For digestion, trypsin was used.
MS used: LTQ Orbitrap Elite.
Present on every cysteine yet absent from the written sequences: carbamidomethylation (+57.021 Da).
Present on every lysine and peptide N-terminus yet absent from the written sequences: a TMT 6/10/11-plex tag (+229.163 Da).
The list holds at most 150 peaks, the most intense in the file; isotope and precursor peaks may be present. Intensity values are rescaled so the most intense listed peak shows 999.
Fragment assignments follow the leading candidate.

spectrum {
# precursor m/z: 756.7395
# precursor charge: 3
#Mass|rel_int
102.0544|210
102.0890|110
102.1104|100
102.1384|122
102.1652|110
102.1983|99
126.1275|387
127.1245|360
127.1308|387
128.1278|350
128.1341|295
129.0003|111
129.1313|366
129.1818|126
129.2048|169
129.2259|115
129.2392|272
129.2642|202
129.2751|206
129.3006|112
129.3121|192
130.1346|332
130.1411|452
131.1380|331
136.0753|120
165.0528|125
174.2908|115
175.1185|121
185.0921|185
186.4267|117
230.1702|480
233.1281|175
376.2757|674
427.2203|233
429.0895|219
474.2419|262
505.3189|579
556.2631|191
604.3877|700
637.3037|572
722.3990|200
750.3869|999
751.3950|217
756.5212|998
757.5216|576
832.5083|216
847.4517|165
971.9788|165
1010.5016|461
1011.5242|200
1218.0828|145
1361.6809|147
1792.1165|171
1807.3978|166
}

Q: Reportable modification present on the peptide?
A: No modification to report.

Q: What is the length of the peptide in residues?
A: Peptide length = 15 residues.

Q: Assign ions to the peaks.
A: y1+ +K = 376.2757; y2+ +E = 505.3189; y3+ +V = 604.3877; b2+ +ED = 474.2419; b3+ +Y = 637.3037; b4+ +I = 750.3869; b6+ +PY = 1010.5016; PS internal = 185.0921; PSIE internal = 427.2203; PSIEE internal = 556.2631; immonium E = 102.0544; immonium Y = 136.0753; whole tag = 230.1702; reporter = 126.1275; reporter = 127.1245; reporter = 127.1308; reporter = 128.1278; reporter = 128.1341; reporter = 129.1313; reporter = 130.1346; reporter = 130.1411; reporter = 131.1380; b4+ iso1 = 751.3950

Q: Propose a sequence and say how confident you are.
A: EDYIPYPSIEEVVEK (prob. 0.99)

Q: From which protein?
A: RAP1 GTPase activating protein 2 (Rap1gap2, A0A8I6AMZ1), residues 160 to 174.

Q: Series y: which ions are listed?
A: y1, y2 and y3.

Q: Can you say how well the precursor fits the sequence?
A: Calc. m/z 756.7399, error -0.5 ppm.

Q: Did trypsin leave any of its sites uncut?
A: Count: 0.